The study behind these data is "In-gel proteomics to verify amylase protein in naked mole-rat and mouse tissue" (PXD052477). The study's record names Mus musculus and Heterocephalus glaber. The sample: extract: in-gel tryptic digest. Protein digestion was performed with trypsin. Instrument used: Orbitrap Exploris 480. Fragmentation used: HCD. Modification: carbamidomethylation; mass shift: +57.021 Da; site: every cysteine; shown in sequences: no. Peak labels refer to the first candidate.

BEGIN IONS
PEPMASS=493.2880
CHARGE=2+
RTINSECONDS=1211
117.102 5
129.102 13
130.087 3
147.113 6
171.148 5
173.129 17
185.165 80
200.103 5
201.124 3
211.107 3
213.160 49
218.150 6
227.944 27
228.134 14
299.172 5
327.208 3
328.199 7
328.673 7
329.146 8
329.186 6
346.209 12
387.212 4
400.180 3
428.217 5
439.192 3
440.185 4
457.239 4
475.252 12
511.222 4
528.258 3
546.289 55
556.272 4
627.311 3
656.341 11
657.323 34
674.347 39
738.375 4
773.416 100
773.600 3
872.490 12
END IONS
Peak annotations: y1 at 147.113, y2 at 218.150, y3 at 346.209, y4 at 475.252, y5 at 546.289, y6 at 674.347, y7 at 773.416, y7²⁺ at 387.212, y8 at 872.490, b2 at 213.160, y1-H2O at 129.102, y1-NH3 at 130.087, y2-NH3 at 201.124, y3-H2O at 328.199, y3-NH3 at 329.186, y4-H2O at 457.239, y6-H2O at 656.341, y6-NH3 at 657.323, y6-H2O²⁺ at 328.673, a2 at 185.165, internal QA at 200.103, internal VQ at 228.134, internal VQA at 299.172, internal QAE at 329.146, internal AEQA at 400.180, internal VQAE at 428.217
Sequences that fit:
1. LVVQAEQAK (very strong, 99%)
Modifications: none
Elemental formula: C43H76N12O14
Theoretical neutral mass: 984.5604 Da
Precursor error: +1.1 ppm
Taxon: Heterocephalus glaber
Precursor neutral mass: 984.561 Da